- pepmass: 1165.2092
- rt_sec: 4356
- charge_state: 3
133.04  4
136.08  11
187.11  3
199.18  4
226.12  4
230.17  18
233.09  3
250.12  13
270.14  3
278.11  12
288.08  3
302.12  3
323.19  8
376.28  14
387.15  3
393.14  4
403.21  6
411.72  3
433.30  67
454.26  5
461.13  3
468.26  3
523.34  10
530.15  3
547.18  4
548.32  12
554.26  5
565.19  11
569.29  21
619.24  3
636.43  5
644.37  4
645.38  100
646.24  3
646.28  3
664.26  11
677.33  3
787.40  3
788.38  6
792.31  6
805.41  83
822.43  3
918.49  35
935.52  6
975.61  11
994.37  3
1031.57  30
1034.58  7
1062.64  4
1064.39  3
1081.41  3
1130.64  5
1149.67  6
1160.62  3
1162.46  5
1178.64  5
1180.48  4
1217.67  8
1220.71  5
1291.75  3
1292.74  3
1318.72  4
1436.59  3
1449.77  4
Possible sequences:
- NYDGDVQSDSVAQGYGSLGMMTSVLIC(+57.02)PDGK(+229.16) (99%)
Formula: C144[13C]4H234N37[15N]O53S3 | Theoretical neutral mass: 3492.6050 Da | Error: +0.2 ppm | From protein: Isocitrate dehydrogenase [NADP] cytoplasmic (Idh1, O88844) | Neutral mass: 3492.606 Da
Matched peaks:
376.28 y1 +K(+229.16)
433.30 y2 +G
548.32 y3 +D
645.38 y4 +P
323.19 y4 2+
805.41 y5 +C(+57.02)
403.21 y5 2+
918.49 y6 +I
1031.57 y7 +L
1130.64 y8 +V
1217.67 y9 +S
1318.72 y10 +T
1449.77 y11 +M
278.11 b2 +NY
393.14 b3 +D
565.19 b5 +GD
664.26 b6 +V
792.31 b7 +Q
994.37 b9 +SD
1081.41 b10 +S
1180.48 b11 +V
1436.59 b14 +AQG
787.40 y5-H2O
788.38 y5-NH3
547.18 b5-H2O
646.24 b6-H2O
1162.46 b11-H2O
250.12 a2
187.11 int(SV)
233.09 int(MT)
288.08 int(DGD)
387.15 int(DGDV)
133.04 immonium C(cam)
136.08 immonium Y
230.17 tag ion

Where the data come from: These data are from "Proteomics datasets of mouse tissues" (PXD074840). organism=Mus musculus. Experimental condition: strain: C57BL/6N; sex: male and female mixed in TMT set. The digesting enzyme was trypsin. Instrument used: Orbitrap Exploris 240. Fragmentation used: HCD.